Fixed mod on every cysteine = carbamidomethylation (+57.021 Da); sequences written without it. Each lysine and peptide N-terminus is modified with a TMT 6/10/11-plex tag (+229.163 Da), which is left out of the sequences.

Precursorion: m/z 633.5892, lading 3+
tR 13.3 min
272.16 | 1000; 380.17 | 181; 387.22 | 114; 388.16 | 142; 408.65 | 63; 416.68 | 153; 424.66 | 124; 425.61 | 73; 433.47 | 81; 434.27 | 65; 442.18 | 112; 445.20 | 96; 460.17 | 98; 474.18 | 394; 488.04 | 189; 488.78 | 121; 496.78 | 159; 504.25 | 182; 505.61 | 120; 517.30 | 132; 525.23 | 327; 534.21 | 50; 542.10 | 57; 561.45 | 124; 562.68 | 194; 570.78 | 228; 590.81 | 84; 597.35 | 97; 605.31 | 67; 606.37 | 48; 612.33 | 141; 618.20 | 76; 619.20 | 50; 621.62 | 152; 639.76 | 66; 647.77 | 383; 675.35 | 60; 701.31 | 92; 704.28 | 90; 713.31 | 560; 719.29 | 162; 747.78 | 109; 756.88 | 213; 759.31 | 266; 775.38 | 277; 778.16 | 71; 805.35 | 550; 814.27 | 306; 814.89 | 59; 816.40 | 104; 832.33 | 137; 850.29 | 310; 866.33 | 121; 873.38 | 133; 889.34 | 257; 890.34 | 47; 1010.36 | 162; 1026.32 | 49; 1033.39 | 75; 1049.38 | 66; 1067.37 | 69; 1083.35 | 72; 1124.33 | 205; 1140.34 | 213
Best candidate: DDGDSMCGGPGM[Oxidation]SDPR
ID confidence: strong
Other candidates: DDGDSM[Oxidation]CGGPGMSDPR - very weak
Modified residues: oxidation on M12
Calculated mass: 1897.7444 Da
Precursor mass error: +0.7 ppm
Matched intensity: 62%
Protein match: CLIP-associating protein 2 (CLASP2, O75122)
Residues: 970-985
Protein's organism: Homo sapiens
Measured neutral mass: 1897.746 Da
Order not shown by the fragments: D1-D2, D4-S5, P10-G11, P15-R16
Assigned peaks, assuming the first: y2 (272.16) | y3 (387.22) | y4 (474.18) | y7 (775.38) | y7^2+ (388.16) | y8^2+ (416.68) | y9 (889.34) | y9^2+ (445.20) | y10^2+ (525.23) | y11^2+ (590.81) | b2 (460.17) | b3 (517.30) | b5 (719.29) | b6 (850.29) | b7 (1010.36) | b8 (1067.37) | b8^2+ (534.21) | b9 (1124.33) | b9^2+ (562.68) | b11^2+ (639.76) | b12^2+ (713.31) | b13^2+ (756.88) | b14^2+ (814.27) | b2-H2O (442.18) | b5-H2O (701.31) | b12-H2O^2+ (704.28) | b13-H2O^2+ (747.78) | b14-H2O^2+ (805.35) | y8 or b6-H2O (832.33) | y9 isotope (890.34)

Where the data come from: Organism of origin: Homo sapiens. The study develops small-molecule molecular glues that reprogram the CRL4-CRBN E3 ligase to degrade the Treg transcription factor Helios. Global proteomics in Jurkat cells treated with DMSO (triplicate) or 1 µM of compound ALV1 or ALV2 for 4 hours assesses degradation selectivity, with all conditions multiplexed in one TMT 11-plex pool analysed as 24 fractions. Conditions of this sample: run type: fraction series; strain: Jurkat; material: cells; health: T-cell acute lymphoblastic leukemia cell line; time: 4 hours; tmt channels: vehicle (DMSO) x3, ALV1 1 µM, ALV2 1 µM; fraction: 1. Digested with trypsin. Spectra from Orbitrap Fusion Lumos, fragmentation method CID. Fragments were measured at unit resolution, so match them within 0.5 m/z.